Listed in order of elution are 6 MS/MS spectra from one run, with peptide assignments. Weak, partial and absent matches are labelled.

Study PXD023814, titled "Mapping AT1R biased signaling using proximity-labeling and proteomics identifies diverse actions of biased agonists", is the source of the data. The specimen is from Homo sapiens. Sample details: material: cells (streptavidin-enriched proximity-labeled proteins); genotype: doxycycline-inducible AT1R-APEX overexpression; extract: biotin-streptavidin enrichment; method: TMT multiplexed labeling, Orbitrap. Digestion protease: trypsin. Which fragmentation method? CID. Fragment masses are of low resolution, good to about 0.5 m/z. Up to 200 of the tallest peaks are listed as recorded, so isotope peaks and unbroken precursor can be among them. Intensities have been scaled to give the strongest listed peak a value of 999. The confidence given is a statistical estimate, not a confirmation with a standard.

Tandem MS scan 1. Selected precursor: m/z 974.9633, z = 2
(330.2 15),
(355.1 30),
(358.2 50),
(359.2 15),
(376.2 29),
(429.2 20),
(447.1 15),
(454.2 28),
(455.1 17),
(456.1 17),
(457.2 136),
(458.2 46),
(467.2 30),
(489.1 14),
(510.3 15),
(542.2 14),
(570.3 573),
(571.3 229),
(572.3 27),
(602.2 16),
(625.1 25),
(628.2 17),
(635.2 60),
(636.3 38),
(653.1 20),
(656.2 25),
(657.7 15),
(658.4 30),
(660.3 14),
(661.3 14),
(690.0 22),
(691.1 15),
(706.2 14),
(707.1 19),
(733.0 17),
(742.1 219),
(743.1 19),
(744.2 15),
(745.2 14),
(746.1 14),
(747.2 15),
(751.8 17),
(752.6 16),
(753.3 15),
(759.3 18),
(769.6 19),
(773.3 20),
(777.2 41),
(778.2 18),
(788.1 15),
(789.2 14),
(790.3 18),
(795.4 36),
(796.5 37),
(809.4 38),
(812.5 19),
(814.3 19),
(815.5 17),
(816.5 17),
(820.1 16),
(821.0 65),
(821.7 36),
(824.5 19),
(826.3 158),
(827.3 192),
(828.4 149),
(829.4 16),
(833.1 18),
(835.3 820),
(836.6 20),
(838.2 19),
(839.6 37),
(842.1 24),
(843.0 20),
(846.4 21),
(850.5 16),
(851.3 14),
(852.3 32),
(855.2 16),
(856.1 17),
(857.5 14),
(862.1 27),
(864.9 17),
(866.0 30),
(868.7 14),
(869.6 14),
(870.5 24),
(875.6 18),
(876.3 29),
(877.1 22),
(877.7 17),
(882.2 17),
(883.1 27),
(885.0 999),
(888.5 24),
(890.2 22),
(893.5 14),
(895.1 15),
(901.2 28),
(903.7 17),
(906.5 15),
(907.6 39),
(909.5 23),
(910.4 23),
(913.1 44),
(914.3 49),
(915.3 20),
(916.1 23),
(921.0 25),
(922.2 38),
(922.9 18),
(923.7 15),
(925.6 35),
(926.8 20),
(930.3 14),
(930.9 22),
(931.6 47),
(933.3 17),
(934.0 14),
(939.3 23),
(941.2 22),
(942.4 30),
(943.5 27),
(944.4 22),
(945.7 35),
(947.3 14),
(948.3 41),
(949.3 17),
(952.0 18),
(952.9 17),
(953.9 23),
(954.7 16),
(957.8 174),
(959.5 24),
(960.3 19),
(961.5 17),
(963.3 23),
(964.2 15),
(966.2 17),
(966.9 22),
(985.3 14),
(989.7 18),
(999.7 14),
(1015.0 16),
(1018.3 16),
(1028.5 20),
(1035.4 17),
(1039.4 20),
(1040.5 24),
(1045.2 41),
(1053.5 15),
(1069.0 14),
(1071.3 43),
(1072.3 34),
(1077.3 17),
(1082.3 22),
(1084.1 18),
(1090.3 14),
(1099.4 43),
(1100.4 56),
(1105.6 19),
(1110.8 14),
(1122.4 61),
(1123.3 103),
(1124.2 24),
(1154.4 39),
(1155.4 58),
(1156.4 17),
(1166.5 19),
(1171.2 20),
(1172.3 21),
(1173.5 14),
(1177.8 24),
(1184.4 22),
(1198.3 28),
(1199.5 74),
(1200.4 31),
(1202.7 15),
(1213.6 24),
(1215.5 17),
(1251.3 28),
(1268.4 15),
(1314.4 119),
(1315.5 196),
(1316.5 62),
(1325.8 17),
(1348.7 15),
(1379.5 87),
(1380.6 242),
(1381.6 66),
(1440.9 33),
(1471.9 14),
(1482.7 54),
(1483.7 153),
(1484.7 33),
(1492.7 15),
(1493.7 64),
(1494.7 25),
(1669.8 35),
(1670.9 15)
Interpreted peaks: 467.2 is y3; 635.2 is y5; 795.4 is y6; 1122.4 is y9; 1379.5 is y11; 358.2 is b1; 457.2 is b2; 570.3 is b3; 827.3 is b5; 1154.4 is b8; 1314.4 is b9; 1482.7 is b11; 809.4 is b5-H2O; 429.2 is a2; 359.2 is b1 isotope; 458.2 is b2 isotope; 571.3 is b3 isotope
Best candidate: (+229.16)-QVLPC(+57.02)PDDC(+57.02)PAWVY, probability 99%

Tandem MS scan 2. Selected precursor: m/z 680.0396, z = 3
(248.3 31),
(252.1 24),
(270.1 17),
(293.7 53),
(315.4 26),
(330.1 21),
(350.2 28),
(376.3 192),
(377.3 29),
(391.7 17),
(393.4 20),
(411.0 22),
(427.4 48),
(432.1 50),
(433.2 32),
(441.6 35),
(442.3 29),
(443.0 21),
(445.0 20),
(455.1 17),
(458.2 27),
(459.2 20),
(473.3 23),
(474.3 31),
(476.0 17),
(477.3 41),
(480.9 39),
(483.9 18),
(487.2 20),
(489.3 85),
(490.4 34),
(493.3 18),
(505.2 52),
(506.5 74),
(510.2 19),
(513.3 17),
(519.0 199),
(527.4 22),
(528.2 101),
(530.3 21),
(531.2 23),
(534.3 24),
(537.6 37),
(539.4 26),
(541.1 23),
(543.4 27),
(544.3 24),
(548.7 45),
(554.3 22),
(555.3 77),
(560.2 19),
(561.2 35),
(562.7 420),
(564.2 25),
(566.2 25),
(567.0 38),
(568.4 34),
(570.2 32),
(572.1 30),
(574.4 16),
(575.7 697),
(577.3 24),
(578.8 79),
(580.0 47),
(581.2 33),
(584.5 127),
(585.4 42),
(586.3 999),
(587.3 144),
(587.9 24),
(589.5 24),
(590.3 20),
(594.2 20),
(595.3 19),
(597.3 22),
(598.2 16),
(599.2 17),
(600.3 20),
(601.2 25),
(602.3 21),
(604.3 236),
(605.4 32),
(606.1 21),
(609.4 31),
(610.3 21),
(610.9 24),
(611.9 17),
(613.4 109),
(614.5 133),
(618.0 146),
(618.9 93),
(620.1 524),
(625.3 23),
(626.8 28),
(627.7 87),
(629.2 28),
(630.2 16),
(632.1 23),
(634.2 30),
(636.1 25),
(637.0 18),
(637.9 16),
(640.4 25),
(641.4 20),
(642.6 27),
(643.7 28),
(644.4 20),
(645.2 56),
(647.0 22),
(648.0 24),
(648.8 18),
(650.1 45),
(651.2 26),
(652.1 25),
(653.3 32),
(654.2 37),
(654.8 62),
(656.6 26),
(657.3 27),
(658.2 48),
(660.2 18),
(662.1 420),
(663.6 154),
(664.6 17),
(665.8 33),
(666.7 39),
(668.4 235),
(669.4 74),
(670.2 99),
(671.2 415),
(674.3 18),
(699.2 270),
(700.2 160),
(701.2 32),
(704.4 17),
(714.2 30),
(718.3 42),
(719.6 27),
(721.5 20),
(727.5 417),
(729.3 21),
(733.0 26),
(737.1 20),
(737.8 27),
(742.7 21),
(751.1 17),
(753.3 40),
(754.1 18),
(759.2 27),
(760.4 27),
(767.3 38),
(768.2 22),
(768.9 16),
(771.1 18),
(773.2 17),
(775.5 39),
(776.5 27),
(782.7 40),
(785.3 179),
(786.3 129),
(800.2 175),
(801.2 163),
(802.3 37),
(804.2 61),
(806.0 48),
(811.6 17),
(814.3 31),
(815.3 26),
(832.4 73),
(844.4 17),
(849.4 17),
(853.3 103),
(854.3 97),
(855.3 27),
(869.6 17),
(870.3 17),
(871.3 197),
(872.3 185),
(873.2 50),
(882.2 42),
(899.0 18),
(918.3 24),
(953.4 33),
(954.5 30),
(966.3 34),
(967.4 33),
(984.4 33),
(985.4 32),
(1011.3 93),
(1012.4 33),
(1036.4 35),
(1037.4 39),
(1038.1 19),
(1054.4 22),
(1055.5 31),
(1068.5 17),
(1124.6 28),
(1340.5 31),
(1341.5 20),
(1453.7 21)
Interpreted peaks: 432.1 is y3; 531.2 is y4; 699.2 is y6; 800.2 is y7; 871.3 is y8; 984.4 is y9; 627.7 is y12++; 727.5 is y14++; 714.2 is b4; 785.3 is b5; 953.4 is b7; 1054.4 is b8; 528.2 is b8++; 584.5 is b9++; 620.1 is b10++; 670.2 is b11++; 853.3 is y8-H2O; 575.7 is b9-H2O++; 700.2 is y6 isotope
Best candidate: (+229.16)-IIEEAPATIATPAVFEH, probability 99%

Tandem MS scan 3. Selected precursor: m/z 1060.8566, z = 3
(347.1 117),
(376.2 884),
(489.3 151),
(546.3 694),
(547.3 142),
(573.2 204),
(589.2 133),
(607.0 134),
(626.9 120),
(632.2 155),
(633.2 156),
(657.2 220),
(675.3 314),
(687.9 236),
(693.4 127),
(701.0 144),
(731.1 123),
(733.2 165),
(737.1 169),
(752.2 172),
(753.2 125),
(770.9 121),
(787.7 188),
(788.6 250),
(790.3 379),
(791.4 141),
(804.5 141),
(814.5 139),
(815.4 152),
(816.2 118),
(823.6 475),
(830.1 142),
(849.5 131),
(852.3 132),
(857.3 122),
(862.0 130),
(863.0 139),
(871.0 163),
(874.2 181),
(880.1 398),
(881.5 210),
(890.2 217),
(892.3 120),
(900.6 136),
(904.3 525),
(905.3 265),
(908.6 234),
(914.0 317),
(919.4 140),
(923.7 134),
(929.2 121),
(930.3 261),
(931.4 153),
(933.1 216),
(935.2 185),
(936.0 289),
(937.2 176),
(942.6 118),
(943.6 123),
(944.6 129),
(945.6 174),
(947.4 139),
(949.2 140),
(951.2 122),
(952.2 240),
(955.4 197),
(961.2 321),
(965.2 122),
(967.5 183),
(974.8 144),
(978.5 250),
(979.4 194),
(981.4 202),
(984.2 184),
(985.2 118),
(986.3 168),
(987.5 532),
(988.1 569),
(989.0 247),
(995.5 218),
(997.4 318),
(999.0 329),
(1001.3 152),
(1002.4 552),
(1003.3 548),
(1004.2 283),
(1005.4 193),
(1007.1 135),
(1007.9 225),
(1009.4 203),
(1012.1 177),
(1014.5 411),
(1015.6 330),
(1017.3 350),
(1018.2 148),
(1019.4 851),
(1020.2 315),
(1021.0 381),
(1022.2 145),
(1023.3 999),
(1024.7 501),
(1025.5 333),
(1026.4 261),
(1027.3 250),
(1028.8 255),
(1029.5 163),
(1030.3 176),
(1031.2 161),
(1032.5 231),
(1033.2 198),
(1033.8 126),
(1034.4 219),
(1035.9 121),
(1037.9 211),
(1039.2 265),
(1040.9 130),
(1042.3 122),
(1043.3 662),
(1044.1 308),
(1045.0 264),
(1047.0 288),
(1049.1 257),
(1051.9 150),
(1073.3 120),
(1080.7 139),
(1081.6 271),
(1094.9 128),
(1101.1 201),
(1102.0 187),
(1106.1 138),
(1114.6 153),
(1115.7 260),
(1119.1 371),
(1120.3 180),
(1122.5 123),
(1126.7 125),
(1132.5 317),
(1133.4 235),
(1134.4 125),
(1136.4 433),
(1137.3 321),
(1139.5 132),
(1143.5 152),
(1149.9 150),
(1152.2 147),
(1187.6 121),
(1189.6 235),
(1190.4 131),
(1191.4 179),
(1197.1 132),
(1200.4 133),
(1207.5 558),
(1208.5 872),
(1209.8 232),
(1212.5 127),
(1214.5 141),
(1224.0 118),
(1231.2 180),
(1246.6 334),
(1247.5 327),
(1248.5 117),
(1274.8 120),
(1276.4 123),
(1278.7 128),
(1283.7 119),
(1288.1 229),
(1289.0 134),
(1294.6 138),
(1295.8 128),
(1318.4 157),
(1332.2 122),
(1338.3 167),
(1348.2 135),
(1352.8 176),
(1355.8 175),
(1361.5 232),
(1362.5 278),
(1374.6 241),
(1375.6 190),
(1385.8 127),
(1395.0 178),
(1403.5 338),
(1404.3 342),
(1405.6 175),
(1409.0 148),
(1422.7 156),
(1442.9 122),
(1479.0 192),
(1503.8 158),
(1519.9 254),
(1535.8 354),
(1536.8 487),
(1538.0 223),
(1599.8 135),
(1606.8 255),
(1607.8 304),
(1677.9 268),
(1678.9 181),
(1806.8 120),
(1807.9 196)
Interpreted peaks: 376.2 is y1; 489.3 is y2; 546.3 is y3; 675.3 is y4; 790.3 is y5; 1019.4 is y7; 1132.5 is y8; 1246.6 is y9; 1374.6 is y10; 823.6 is y13++; 880.1 is y14++; 987.5 is y16++; 347.1 is b3; 952.2 is b8; 1023.3 is b9; 1136.4 is b10; 1207.5 is b11; 1422.7 is b13; 1535.8 is b14; 1806.8 is b17; 1081.6 is b20++; 1403.5 is b26++; 589.2 is b5-H2O; 904.3 is y6 or b17++; 547.3 is y3 isotope; 791.4 is y5 isotope; 1020.2 is y7 isotope; 1133.4 is y8 isotope; 1137.3 is b10 isotope; 1247.5 is y9 isotope; 1375.6 is y10 isotope
Best candidate: SC(+57.02)VLFNC(+57.02)AALASQIAAEQNLDNDEGLK(+229.16), probability 99%

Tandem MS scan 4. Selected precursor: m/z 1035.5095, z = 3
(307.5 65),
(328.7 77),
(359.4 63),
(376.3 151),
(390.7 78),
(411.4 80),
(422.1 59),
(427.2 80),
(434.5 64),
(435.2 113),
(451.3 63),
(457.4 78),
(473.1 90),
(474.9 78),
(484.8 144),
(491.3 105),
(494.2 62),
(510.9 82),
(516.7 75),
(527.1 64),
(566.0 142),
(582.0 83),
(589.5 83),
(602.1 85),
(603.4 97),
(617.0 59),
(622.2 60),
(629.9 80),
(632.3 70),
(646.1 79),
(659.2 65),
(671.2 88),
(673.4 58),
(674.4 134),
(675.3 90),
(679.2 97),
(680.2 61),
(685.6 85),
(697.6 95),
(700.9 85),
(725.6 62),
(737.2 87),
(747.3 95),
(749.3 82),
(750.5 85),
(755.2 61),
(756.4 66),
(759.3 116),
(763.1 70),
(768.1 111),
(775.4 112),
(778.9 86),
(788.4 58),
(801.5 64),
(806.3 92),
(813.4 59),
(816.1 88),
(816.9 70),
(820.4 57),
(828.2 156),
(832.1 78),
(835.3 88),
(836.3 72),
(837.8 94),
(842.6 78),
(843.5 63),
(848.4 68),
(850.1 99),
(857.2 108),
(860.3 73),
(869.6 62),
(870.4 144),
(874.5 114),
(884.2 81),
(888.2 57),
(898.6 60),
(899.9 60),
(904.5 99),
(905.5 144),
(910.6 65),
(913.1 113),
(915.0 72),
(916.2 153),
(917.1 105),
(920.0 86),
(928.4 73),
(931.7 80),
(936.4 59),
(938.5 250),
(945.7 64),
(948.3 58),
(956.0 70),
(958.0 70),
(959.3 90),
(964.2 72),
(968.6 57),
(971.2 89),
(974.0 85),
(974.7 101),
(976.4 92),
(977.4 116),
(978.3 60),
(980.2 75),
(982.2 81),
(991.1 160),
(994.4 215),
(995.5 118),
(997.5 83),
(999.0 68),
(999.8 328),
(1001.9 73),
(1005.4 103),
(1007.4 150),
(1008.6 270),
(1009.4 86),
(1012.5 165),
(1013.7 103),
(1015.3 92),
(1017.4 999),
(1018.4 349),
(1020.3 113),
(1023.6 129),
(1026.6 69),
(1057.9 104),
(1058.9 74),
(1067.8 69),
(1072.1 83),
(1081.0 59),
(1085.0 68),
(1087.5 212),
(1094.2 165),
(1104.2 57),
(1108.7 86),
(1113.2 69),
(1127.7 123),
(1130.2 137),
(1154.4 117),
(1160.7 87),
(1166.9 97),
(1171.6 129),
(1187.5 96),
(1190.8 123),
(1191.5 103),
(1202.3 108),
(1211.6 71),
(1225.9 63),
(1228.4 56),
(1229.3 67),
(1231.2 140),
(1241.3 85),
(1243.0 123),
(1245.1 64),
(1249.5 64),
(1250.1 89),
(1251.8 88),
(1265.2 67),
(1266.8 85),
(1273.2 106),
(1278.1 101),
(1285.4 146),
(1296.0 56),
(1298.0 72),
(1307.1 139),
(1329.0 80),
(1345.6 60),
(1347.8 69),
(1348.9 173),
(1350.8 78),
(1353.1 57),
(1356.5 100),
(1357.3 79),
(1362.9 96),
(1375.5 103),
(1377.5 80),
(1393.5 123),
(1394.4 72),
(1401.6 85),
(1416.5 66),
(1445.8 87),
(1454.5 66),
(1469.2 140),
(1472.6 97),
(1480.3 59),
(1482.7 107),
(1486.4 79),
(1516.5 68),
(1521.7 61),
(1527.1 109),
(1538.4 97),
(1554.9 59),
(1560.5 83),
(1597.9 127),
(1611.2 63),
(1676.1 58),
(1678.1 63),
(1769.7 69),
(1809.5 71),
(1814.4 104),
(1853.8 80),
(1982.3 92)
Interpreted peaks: no assignments
Best candidate: not identified

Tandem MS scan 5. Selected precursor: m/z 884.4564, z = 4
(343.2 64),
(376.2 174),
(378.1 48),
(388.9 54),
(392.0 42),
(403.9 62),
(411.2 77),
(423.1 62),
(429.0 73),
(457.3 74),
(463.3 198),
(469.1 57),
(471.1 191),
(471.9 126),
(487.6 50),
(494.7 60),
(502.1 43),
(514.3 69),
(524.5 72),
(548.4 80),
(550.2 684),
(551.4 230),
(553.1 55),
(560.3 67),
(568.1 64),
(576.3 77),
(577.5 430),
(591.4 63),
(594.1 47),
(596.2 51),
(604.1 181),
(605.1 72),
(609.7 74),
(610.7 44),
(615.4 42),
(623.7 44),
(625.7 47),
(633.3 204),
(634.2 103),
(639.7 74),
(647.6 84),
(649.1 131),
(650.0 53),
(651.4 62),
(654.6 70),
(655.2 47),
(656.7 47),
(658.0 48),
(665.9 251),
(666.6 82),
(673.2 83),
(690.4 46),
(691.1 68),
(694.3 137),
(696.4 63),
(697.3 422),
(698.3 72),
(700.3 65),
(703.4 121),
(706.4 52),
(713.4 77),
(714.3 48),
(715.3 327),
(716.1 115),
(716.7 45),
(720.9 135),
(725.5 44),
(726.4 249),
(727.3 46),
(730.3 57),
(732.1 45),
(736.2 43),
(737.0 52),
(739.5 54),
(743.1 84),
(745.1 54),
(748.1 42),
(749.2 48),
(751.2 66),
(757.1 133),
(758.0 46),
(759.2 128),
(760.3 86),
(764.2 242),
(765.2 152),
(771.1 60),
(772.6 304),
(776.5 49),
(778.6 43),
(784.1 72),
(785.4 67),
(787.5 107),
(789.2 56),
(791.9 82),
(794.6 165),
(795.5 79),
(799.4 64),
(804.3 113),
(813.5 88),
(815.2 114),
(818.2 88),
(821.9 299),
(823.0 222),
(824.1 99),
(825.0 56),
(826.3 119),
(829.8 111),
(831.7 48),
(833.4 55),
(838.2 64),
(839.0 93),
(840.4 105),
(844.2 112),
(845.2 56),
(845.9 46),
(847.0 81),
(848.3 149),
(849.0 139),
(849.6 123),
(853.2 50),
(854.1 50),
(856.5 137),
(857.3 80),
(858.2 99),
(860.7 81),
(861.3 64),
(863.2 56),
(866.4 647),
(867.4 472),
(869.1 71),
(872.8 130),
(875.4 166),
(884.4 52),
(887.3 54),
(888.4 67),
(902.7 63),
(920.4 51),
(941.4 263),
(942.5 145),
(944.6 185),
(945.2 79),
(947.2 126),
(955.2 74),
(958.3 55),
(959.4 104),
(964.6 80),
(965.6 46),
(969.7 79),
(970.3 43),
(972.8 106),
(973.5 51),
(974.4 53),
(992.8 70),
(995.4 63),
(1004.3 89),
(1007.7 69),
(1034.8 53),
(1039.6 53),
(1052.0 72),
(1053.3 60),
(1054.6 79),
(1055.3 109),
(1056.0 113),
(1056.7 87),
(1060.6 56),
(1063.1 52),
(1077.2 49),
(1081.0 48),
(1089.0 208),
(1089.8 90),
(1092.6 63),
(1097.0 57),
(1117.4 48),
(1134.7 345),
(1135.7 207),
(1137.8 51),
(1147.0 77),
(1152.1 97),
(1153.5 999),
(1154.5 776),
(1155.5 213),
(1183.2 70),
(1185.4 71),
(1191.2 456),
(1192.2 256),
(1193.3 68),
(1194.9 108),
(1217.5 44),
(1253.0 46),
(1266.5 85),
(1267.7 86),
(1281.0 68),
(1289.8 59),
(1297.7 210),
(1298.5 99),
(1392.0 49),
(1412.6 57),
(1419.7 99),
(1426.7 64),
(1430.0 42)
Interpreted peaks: 376.2 is y1; 463.3 is y2; 550.2 is y3; 697.3 is y4; 941.4 is y6; 1153.5 is y8; 577.5 is y8++; 1266.5 is y9; 1426.7 is y10; 875.4 is b5; 1217.5 is b8; 665.9 is b9++; 715.3 is b10++; 772.6 is b11++; 821.9 is b12++; 944.6 is b14++; 1134.7 is b17++; 1191.2 is b18++; 1419.7 is b22++; 826.3 is y5-H2O; 551.4 is y3 isotope; 698.3 is y4 isotope; 942.5 is y6 isotope; 1154.5 is y8 isotope
Best candidate: (+229.16)-VFHYVLDNLVNVMNGYC(+57.02)LPDPFFSSK(+229.16) isolated at M+1, probability 95%

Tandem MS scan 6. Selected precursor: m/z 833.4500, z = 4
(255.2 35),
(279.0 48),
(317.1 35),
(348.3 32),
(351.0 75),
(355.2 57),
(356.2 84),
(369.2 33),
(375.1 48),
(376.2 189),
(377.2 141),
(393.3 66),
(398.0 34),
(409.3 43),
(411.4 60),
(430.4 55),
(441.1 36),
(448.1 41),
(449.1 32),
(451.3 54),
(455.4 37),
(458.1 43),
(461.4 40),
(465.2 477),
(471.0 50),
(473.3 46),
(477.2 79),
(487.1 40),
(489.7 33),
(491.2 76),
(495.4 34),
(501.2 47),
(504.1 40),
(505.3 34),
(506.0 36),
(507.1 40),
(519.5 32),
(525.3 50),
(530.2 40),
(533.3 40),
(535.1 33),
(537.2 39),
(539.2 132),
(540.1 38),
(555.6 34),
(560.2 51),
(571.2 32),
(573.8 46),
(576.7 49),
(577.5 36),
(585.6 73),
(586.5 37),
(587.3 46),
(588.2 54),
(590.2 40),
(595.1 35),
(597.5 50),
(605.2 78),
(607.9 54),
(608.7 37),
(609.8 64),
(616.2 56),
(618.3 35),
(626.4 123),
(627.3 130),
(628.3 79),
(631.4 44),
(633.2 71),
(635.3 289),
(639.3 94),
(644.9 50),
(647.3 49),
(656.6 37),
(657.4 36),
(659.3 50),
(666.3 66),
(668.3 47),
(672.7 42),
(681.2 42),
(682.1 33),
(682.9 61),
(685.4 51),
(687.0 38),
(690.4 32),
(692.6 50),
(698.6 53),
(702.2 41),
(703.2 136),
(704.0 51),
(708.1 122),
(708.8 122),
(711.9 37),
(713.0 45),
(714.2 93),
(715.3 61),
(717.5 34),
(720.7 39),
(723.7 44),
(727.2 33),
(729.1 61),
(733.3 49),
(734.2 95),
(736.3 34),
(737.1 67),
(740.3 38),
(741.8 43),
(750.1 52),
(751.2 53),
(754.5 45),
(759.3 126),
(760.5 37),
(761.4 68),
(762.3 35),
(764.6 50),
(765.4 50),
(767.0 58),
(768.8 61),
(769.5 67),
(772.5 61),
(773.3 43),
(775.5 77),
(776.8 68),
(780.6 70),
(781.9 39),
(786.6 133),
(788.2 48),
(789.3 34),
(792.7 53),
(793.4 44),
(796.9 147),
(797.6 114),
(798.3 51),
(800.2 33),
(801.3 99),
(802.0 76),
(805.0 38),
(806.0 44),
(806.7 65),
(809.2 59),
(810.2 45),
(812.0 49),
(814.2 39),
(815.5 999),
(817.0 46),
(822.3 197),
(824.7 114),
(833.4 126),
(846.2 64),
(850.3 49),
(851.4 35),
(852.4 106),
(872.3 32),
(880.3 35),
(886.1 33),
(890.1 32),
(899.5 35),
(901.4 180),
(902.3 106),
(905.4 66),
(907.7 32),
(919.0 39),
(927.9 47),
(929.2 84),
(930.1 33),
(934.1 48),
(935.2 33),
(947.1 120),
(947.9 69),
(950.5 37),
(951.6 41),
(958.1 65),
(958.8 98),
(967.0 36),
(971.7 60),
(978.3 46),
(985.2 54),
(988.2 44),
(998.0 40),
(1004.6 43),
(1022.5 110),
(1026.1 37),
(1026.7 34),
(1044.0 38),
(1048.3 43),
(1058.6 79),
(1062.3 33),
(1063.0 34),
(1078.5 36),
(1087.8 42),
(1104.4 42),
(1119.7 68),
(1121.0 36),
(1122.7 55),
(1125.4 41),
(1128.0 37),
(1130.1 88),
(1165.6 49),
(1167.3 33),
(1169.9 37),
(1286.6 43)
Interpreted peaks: 639.3 is y5; 801.3 is y13++; 852.4 is y14++; 901.4 is y15++; 1022.5 is y17++; 626.4 is b4; 786.6 is b5
Best candidate: (+229.16)-LLGIC(+57.02)LTSTVQ(+0.98)LVTQLMPYGC(+57.02)LLDHVR, probability 75%; or (+229.16)-LLGIC(+57.02)LTSTVQLVTQ(+0.98)LMPYGC(+57.02)LLDHVR, probability 10%; or other, probability 15%